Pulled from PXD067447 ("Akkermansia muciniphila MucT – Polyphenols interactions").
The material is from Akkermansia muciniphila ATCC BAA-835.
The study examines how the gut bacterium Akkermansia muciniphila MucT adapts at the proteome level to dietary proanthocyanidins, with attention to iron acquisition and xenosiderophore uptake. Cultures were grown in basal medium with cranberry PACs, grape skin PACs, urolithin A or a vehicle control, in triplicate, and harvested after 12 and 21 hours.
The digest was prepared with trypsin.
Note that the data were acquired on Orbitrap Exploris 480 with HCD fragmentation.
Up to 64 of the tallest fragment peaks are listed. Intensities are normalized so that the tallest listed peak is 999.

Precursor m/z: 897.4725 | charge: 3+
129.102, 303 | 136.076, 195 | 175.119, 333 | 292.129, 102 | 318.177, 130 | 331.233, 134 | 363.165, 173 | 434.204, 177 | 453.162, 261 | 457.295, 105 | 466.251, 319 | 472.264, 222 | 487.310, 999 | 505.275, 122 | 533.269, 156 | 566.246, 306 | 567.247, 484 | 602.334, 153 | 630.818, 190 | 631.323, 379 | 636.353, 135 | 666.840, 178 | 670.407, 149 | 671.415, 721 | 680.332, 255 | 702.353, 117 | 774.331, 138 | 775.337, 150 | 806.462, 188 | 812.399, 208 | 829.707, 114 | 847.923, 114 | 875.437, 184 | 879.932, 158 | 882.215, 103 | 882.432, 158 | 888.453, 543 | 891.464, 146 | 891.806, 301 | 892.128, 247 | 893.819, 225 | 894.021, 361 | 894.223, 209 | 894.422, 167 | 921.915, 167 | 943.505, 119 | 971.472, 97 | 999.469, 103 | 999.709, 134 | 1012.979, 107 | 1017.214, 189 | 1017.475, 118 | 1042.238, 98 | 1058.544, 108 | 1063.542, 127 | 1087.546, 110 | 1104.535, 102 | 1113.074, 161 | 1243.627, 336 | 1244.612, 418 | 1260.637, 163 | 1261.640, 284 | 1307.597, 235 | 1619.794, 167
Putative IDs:
1. NAVLLREETQTTYLDHGLAVPHGR	0.90
Modified residues: none; Elemental formula: C117H188N36O37; Error: +0.8 ppm; Intensity explained: 19%; Backbone bonds with an ion: 8 of 23; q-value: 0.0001; Protein: Putative PTS IIA-like nitrogen-regulatory protein PtsN (Amuc_2048, B2UP87); Protein positions: 53-76; Protein's organism: Akkermansia muciniphila; Neutral mass: 2689.396 Da; Stretches of unproven order: N1-L14, P21-G23
Matched peaks: 175.119 [y1], 466.251 [y4], 636.353 [y6], 806.462 [y8], 943.505 [y9], 472.264 [y9^2+], 1058.544 [y10], 971.472 [b17^2+], 1063.542 [b19^2+], 1113.074 [b20^2+], 505.275 [b9-17^2+], 891.464 [p-18^3+], 891.806 [p-17^3+], 136.076 [imm(Y)]
Probably co-isolated: VAGYAAPMTSLEDGVRR (2+, m/z 896.95): 487.310 [y4], 533.269 [b6], 602.334 [y5], 1260.637 [y11]